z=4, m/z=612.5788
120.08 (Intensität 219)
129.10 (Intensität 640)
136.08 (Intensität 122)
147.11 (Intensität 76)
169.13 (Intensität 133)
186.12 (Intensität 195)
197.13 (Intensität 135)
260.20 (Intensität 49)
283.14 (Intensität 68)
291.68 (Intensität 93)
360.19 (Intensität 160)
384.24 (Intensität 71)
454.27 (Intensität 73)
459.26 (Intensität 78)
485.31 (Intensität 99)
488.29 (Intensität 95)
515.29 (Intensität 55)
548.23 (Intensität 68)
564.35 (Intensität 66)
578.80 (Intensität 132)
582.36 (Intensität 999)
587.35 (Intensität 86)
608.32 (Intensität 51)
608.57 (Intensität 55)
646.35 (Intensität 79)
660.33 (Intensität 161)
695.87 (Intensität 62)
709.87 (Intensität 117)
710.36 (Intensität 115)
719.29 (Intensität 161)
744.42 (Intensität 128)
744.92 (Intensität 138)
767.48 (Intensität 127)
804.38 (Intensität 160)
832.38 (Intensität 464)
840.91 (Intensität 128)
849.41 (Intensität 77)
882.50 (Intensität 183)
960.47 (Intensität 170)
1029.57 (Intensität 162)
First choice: RMMENGIKPVYVFDGKPPQLK
Confidence: very high
PTMs: none
Formula: C111H179N29O29S2
Theoretical neutral mass: 2446.2865 Da
Mass error: -0.2 ppm
Matched intensity: 90%
Bonds covered: 13 of 20
Protein match: Flap endonuclease 1 (FEN1, P39748)
Measured neutral mass: 2446.286 Da
Residues the ladder does not order: R1-E4, N5-G6, P9-V10, G15-K16, P18-Q19
Fragment ions: y1+ = 147.11, y2+ = 260.20, y4+ = 485.31, y5+ = 582.36, y5++ = 291.68, y7+ = 767.48, y7++ = 384.24, y8+ = 882.50, y9+ = 1029.57, y9++ = 515.29, y13++ = 744.42, b4+ = 548.23, b6+ = 719.29, b7+ = 832.38, b8+ = 960.47, b10++ = 578.80, b11++ = 660.33, b12++ = 709.87, b14++ = 840.91, y1-H2O+ = 129.10, a7+ = 804.38, precursor-NH3++++ = 608.32, int PV-CO = 169.13, int GK = 186.12, int PV = 197.13, int PVY = 360.19, int PVYV = 459.26, int KPVY = 488.29, immonium F = 120.08, immonium Y = 136.08, precursor-NH3++++ M+1 = 608.57, y13++ M+1 = 744.92

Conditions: The sample was obtained from Homo sapiens. Fragmentation used: HCD.